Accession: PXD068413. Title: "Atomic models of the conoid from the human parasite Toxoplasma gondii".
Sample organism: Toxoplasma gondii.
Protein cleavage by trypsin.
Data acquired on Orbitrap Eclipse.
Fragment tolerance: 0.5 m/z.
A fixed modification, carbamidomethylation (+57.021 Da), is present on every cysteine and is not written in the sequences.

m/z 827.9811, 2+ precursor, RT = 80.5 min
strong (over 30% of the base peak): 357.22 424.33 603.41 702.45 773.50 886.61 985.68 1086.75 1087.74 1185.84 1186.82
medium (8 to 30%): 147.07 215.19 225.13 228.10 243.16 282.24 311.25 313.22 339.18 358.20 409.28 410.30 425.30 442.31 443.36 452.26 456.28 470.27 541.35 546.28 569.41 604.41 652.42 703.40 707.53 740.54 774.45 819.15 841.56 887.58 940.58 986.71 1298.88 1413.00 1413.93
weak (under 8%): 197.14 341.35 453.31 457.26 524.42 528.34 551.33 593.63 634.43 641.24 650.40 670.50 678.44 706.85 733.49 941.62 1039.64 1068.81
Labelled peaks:
- 1086.75: y10
- 1185.84: y11
- 886.61: y8
- 1087.74: y10 isotope
- 1186.82: y11 isotope
- 773.50: y7
- 603.41: y5
- 357.22: b4
- 985.68: y9
- 702.45: y6
- 470.27: b5
- 215.19: a2
- 442.31: a5
- 339.18: b4-H2O
- 452.26: b5-H2O
- 887.58: y8 isotope
- 1413.00: y14
- 774.45: y7 isotope
- 652.42: b7-H2O
- 546.28: y4
- 541.35: a6
- 986.71: y9 isotope
- 819.15: parent-H2O(2+)
- 282.24: b3-H2O
- 243.16: b2
- 1413.93: y14 isotope
- 358.20: b4 isotope
- 225.13: b2-H2O
- 569.41: b6
- 147.07: y1
- 703.40: y6 isotope
- 409.28: y3
- 604.41: y5 isotope
- 1298.88: y12
- 593.63: y11(2+)
- 706.85: y14(2+)
- 528.34: y4-H2O
- 670.50: b7
- 1068.81: y10-H2O
- 551.33: b6-H2O
- 678.44: y13(2+)
Peptide call: ELGGIVTVLAVGHYVK
Confidence: 0.99
Chemical formula: C77H127N19O21 | Mass error: +1.4 ppm | Intensity explained: 80% | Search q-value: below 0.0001 | Protein match: Microneme protein MIC2 (MIC2, S8F9G8) | Position in protein: 206-221 | Taxon: Toxoplasma gondii | Neutral mass: 1653.948 Da | Order not shown by the fragments: E1-L2, Y14-V15